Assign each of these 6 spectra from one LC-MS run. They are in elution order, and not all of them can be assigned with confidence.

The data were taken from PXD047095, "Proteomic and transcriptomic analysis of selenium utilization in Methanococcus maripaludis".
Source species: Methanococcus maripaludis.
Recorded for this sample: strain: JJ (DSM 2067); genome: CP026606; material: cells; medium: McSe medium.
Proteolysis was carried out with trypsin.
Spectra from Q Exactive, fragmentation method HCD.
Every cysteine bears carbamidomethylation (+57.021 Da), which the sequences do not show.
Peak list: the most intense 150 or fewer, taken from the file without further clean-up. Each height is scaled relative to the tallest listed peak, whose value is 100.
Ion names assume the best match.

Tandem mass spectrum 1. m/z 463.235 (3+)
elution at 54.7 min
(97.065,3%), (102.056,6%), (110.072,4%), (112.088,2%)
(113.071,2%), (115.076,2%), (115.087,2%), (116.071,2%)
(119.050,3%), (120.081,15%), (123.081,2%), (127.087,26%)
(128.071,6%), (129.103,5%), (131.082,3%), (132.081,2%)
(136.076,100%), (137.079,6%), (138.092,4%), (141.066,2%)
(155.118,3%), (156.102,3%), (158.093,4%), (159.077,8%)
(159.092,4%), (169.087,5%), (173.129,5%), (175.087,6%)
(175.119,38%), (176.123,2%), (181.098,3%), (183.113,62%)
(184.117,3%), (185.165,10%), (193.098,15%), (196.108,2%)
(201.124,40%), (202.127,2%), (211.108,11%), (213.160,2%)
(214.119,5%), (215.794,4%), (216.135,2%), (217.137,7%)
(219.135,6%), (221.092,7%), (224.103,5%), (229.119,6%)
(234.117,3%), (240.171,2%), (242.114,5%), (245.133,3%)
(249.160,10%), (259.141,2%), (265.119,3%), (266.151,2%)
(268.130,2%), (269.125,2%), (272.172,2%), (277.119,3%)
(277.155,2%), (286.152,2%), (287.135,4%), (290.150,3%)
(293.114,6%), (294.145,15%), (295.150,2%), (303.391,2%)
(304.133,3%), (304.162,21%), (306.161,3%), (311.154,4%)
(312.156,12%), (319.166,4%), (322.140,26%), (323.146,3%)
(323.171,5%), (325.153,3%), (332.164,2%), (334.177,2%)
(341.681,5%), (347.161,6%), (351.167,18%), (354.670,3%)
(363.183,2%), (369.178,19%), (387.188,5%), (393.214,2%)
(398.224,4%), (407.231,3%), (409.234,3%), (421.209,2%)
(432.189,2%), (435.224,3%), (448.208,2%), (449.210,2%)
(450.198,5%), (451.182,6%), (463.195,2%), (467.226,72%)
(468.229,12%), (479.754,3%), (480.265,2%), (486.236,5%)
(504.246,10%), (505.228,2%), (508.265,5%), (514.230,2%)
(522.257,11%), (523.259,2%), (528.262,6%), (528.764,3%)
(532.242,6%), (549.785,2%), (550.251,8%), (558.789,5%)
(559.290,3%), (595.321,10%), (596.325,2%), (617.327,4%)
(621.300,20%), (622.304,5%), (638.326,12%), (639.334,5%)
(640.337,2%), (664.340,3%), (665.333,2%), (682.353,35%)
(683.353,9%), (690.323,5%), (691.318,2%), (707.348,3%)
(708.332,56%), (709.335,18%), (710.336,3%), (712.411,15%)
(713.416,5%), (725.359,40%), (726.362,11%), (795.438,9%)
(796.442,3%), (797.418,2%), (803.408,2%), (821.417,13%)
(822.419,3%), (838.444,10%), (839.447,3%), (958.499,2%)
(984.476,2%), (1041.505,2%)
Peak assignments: no ion series assigned
Best hit: no peptide assigned

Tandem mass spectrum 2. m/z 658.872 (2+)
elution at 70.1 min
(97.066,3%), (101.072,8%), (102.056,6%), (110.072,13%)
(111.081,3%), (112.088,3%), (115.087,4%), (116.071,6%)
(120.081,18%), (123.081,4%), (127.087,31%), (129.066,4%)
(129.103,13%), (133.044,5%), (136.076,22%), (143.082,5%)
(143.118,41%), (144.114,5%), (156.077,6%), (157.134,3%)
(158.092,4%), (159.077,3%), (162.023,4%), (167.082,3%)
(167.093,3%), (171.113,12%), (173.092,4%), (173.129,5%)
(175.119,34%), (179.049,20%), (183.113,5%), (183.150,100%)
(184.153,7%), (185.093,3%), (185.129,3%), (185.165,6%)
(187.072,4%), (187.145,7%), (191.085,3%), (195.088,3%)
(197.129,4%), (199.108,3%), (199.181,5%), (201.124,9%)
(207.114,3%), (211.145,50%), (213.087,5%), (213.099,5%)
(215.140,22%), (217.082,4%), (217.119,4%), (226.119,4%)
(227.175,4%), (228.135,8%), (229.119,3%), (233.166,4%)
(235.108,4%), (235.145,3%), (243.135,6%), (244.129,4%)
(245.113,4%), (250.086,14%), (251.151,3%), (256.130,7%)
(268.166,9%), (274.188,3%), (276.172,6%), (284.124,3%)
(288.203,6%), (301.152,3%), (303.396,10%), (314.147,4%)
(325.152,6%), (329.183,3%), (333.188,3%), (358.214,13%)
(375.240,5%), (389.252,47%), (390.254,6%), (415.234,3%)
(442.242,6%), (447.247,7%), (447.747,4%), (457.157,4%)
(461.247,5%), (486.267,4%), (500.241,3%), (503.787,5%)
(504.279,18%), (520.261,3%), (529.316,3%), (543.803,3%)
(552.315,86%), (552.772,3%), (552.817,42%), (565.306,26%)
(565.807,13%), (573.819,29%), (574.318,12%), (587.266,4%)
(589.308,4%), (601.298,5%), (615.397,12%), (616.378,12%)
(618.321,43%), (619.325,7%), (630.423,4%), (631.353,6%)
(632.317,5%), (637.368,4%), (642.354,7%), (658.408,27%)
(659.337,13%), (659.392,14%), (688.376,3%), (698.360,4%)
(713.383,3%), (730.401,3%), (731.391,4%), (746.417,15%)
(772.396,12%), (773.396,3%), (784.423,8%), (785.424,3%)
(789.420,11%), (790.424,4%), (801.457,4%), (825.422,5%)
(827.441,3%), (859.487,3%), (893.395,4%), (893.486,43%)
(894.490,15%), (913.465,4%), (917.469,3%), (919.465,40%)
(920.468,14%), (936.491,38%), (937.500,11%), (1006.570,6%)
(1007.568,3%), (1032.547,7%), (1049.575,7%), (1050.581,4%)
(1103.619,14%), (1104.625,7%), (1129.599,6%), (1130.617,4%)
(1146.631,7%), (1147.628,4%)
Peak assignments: 112.088 imm R-17; 120.081 imm F; 143.118 a2; 158.092 y1-17; 171.113 b2; 175.119 y1; 268.166 b3; 288.203 y2; 301.152 y5-17^2; 358.214 int(PIF); 389.252 y3; 390.254 y3 iso1; 486.267 y4-18; 504.279 y4; 529.316 int(PIFK[+43.0058]); 565.306 y9-17^2; 565.807 y9-17^2 iso1; 573.819 y9^2; 574.318 y9^2 iso1; 601.298 y5-17; 618.321 y5; 619.325 y5 iso1; 772.396 y6-17; 773.396 y6-17 iso1; 789.420 y6; 790.424 y6 iso1; 919.465 y7-17; 920.468 y7-17 iso1; 936.491 y7; 937.500 y7 iso1; 1032.547 y8-17; 1049.575 y8; 1050.581 y8 iso1; 1129.599 y9-17; 1146.631 y9; 1147.628 y9 iso1
Best hit: GIPIFK[+43.0058]NDTLR
ID confidence: fairly confident
Molecular formula: C59H97N17O17

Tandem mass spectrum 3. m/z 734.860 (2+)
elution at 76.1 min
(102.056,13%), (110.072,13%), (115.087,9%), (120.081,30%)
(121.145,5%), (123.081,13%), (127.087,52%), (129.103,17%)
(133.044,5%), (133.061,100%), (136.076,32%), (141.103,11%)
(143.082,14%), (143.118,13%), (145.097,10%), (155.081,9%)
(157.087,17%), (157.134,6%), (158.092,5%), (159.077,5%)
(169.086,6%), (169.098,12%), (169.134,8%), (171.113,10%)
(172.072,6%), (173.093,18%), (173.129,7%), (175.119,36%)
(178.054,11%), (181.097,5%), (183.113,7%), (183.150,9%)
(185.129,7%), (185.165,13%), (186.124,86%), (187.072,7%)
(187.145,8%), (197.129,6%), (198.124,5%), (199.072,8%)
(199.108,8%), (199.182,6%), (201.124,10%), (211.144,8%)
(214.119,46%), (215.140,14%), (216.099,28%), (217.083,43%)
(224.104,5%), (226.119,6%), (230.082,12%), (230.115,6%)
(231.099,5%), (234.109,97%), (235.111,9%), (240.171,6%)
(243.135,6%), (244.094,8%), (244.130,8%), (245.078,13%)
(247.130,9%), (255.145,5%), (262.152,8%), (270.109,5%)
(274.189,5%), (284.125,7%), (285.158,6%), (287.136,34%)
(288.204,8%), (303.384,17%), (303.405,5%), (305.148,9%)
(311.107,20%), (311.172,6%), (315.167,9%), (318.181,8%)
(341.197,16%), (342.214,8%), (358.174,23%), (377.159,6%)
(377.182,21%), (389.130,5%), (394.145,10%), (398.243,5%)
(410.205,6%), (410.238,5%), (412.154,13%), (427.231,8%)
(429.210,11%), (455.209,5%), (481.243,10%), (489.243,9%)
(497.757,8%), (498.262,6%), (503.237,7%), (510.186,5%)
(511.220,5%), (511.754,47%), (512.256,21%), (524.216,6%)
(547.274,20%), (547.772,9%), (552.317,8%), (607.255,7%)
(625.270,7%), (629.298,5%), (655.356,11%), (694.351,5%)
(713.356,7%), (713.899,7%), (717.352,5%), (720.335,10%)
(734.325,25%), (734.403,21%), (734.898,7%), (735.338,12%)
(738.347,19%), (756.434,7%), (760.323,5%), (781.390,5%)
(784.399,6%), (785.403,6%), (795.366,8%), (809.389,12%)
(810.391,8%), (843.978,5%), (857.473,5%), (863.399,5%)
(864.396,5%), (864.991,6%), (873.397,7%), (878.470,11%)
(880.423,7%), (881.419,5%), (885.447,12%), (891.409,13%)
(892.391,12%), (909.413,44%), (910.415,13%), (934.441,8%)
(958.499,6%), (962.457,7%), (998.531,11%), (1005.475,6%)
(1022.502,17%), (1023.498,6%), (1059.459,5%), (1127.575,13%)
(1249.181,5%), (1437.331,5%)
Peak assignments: 115.087 int(AA-28); 133.061 y1; 136.076 imm Y; 143.082 int(AA); 143.118 int(LG-28); 145.097 int(AT-28); 155.081 int(AT-18); 157.134 int(LA-28); 171.113 int(LG); 172.072 int(GN); 173.093 int(AT); 185.129 int(LA); 186.124 a2; 187.145 int(TL-28); 197.129 int(TL-18); 214.119 b2; 215.140 int(TL); 216.099 y2-18; 217.083 y2-17; 226.119 int(AAT-18); 234.109 y2; 235.111 y2 iso1; 244.130 int(AAT); 285.158 int(LGN); 287.136 y3-18; 305.148 y3; 311.107 int(YM[+15.9949]); 315.167 int(AAAT); 358.174 y4-18; 377.182 b3; 394.145 int(YM[+15.9949]T-18); 398.243 int(LGNL); 412.154 int(YM[+15.9949]T); 429.210 y5-18; 511.220 int(VYM[+15.9949]T); 524.216 b4; 607.255 b5-18; 625.270 b5; 713.356 y8-18; 720.335 b6-18; 738.347 b6; 795.366 b7; 881.419 a8; 891.409 b8-18; 892.391 b8-17; 909.413 b8; 910.415 b8 iso1; 958.499 b9-64; 1005.475 b9-17; 1022.502 b9; 1023.498 b9 iso1
Best hit: NVYM[+15.9949]TLGNLAAATN
ID confidence: confident
Molecular formula: C62H101N17O22S

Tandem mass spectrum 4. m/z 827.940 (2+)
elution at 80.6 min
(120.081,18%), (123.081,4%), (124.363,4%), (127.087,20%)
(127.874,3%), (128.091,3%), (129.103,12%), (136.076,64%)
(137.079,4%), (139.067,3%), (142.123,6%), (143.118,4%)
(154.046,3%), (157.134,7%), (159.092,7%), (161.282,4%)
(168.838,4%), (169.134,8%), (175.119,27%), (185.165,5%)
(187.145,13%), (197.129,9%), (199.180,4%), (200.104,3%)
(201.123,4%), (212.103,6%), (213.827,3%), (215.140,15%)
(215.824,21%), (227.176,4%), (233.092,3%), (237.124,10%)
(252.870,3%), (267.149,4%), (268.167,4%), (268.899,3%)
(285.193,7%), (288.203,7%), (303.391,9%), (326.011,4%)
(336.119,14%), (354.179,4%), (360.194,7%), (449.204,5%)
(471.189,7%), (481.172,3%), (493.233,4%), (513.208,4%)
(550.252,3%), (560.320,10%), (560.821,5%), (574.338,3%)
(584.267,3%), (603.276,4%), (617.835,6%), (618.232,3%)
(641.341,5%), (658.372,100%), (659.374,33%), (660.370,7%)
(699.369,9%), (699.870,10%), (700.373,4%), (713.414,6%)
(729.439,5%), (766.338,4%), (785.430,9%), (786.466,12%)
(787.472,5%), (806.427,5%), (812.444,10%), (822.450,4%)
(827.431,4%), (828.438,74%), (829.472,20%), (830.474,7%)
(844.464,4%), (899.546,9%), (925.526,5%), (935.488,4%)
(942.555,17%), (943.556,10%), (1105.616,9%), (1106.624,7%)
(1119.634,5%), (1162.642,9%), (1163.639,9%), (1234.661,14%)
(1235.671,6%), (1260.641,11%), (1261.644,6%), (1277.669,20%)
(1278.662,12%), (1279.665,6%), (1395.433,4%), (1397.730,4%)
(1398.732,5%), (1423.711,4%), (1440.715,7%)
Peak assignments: 136.076 imm Y; 137.079 imm Y iso1; 175.119 y1; 187.145 a2; 197.129 b2-18; 199.180 int(LL-28); 215.140 b2; 227.176 int(LL); 285.193 int(LK[+43.0058]); 288.203 y2; 336.119 int(YDG); 360.194 b3-18; 449.204 int(DGYL); 493.233 b4; 550.252 b5; 641.341 y5-17; 658.372 y5; 659.374 y5 iso1; 812.444 y6-17; 925.526 y7-17; 942.555 y7; 943.556 y7 iso1; 1105.616 y8; 1106.624 y8 iso1; 1162.642 y9; 1163.639 y9 iso1; 1260.641 y10-17; 1261.644 y10-17 iso1; 1277.669 y10; 1278.662 y10 iso1; 1279.665 y10 iso2; 1423.711 y11-17
Best hit: LTYDGYLK[+43.0058]PCLLR
ID confidence: fairly confident
Molecular formula: C75H119N19O21S

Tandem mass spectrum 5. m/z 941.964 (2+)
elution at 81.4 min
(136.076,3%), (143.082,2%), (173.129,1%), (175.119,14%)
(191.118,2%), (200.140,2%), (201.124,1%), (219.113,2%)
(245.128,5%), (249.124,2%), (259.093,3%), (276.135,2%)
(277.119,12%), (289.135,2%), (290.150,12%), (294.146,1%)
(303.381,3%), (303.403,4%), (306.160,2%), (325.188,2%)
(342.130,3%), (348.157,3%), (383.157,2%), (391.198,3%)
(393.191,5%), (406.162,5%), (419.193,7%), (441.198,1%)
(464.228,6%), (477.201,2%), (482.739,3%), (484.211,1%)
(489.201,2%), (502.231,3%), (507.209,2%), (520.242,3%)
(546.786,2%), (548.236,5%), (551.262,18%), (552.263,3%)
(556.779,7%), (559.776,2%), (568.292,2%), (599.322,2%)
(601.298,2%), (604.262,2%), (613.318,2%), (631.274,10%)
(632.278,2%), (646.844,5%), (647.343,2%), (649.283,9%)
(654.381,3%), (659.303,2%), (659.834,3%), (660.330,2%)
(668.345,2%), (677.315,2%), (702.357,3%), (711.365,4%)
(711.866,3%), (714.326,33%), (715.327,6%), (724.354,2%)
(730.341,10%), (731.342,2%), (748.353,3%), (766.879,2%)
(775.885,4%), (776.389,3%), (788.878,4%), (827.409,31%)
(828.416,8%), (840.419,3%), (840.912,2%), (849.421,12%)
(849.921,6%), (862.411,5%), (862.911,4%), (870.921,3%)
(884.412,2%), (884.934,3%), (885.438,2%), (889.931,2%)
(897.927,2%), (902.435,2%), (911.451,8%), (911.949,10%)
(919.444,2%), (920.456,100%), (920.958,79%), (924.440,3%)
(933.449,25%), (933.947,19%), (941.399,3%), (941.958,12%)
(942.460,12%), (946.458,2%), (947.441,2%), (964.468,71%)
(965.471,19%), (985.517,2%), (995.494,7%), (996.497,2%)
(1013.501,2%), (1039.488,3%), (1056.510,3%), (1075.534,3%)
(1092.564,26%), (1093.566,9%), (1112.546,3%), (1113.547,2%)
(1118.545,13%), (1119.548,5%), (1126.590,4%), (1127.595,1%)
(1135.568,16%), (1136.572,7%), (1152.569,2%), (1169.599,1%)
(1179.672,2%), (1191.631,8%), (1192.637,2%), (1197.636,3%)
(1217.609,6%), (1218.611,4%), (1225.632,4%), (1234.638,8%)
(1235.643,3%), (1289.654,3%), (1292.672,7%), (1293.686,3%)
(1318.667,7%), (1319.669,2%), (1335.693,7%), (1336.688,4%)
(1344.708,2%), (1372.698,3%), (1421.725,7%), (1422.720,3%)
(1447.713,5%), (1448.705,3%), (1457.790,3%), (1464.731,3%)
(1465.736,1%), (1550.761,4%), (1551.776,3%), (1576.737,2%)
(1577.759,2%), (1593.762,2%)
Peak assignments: 136.076 imm Y; 143.082 b2; 173.129 int(TV-28); 175.119 y1; 191.118 int(AF-28); 201.124 int(TV); 219.113 int(AF); 249.124 int(FE-28); 259.093 int(EE); 277.119 int(FE); 289.135 y2-17; 290.150 b3; 306.160 y2; 348.157 int(AFE); 391.198 a4; 393.191 y3; 406.162 int(FEE); 419.193 b4; 464.228 y4; 477.201 int(AFEE); 482.739 y8^2; 507.209 int(FEET); 520.242 b9-17^2; 548.236 b5; 551.262 y5; 552.263 y5 iso1; 559.776 y9-17^2; 568.292 y9^2; 631.274 b6-18; 632.278 b6-18 iso1; 649.283 b6; 659.834 y11-17^2; 660.330 y11-17^2 iso1; 668.345 y11^2; 714.326 y6; 715.327 y6 iso1; 724.354 y12-17^2; 730.341 b7-18; 731.342 b7-18 iso1; 748.353 b7; 788.878 y13-17^2; 827.409 y7; 828.416 y7 iso1; 862.411 y14-17^2; 862.911 y14-17^2 iso1; 870.921 y14^2; 897.927 y15-17^2; 902.435 b8-17; 919.444 b8; 933.449 prec-17^2; 933.947 prec-17^2 iso1; 941.958 prec^2; 942.460 prec^2 iso1; 946.458 y8-18; 947.441 y8-17; 964.468 y8; 965.471 y8 iso1; 1039.488 b9-17; 1056.510 b9; 1118.545 y9-17; 1119.548 y9-17 iso1; 1135.568 y9; 1136.572 y9 iso1; 1152.569 b10-17; 1169.599 b10; 1217.609 y10-17; 1218.611 y10-17 iso1; 1234.638 y10; 1235.643 y10 iso1; 1318.667 y11-17; 1319.669 y11-17 iso1; 1335.693 y11; 1336.688 y11 iso1; 1447.713 y12-17; 1448.705 y12-17 iso1; 1464.731 y12; 1465.736 y12 iso1; 1576.737 y13-17; 1593.762 y13
Best hit: AAFEETVK[+43.0058]HLYSASMR
ID confidence: fairly confident
Molecular formula: C82H127N23O26S

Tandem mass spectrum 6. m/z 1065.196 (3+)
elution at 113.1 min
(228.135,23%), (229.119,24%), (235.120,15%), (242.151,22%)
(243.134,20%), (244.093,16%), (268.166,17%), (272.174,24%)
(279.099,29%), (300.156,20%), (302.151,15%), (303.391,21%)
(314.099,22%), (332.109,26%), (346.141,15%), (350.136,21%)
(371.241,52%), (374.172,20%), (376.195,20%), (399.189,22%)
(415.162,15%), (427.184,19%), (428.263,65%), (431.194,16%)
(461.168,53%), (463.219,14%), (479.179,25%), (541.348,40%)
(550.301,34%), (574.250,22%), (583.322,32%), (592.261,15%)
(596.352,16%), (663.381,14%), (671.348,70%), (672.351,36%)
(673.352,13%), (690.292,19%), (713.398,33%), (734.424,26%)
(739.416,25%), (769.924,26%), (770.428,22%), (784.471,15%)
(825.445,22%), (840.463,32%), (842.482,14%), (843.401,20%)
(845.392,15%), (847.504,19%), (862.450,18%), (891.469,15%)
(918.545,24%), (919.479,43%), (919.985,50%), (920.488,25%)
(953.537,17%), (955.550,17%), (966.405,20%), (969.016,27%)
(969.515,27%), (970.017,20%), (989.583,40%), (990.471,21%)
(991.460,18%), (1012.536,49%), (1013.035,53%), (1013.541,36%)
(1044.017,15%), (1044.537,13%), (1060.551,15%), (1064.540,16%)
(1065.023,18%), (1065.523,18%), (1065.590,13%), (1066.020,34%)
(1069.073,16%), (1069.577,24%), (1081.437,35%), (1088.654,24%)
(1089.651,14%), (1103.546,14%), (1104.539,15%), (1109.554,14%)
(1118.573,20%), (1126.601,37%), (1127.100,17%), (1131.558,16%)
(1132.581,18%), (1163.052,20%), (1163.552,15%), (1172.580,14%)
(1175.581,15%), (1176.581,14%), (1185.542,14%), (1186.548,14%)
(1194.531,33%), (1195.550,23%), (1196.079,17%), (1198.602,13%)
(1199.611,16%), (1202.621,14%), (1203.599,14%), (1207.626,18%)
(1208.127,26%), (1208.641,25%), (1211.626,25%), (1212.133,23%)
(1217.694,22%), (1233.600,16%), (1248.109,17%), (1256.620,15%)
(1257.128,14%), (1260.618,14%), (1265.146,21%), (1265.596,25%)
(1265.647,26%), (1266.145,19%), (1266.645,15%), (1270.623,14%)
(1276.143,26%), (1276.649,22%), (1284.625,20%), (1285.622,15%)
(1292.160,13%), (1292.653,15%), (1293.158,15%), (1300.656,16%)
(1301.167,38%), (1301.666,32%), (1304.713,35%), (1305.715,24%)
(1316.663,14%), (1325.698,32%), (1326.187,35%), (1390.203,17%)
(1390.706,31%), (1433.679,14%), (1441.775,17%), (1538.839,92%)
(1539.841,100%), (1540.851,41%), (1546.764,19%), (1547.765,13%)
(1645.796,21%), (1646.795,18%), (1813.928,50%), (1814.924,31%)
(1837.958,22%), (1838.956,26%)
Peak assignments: 242.151 int(VAA); 300.156 int(DLA); 346.141 b3-18; 350.136 int(AYD); 461.168 b4-18; 463.219 int(AYDL); 479.179 b4; 550.301 y4; 574.250 b5-18; 592.261 b5; 663.381 y5; 734.424 y6; 769.924 y14^2; 770.428 y14^2 iso1; 825.445 y15-17^2; 847.504 y7; 918.545 y8; 919.479 y17^2; 919.985 y17^2 iso1; 920.488 y17^2 iso2; 969.016 y18^2; 969.515 y18^2 iso1; 970.017 y18^2 iso2; 989.583 y9; 1012.536 y19^2; 1013.035 y19^2 iso1; 1013.541 y19^2 iso2; 1060.551 y20-17^2; 1069.073 y20^2; 1069.577 y20^2 iso1; 1088.654 y10; 1089.651 y10 iso1; 1207.626 y22^2; 1208.127 y22^2 iso1; 1217.694 y11; 1256.620 y23-17^2; 1257.128 y23-17^2 iso1; 1265.146 y23^2; 1265.647 y23^2 iso1; 1266.145 y23^2 iso2; 1266.645 y23^2 iso3; 1292.160 y24-17^2; 1292.653 y24-17^2 iso1; 1293.158 y24-17^2 iso2; 1300.656 y24^2; 1301.167 y24^2 iso1; 1301.666 y24^2 iso2; 1304.713 y12; 1305.715 y12 iso1; 1441.775 y13; 1538.839 y14; 1539.841 y14 iso1; 1540.851 y14 iso2; 1837.958 y17; 1838.956 y17 iso1
Best hit: EAYDLADYNLSVGNQPHSEVAALAIFLDR with an M+2 precursor
ID confidence: fairly confident
Competing matches: EAYDLADYN[+0.9840]LSVGNQPHSEVAALAIFLDR with an M+1 precursor - doubtful
Deamidation and a 13C precursor both add about 1 Da.
Molecular formula: C142H215N37O47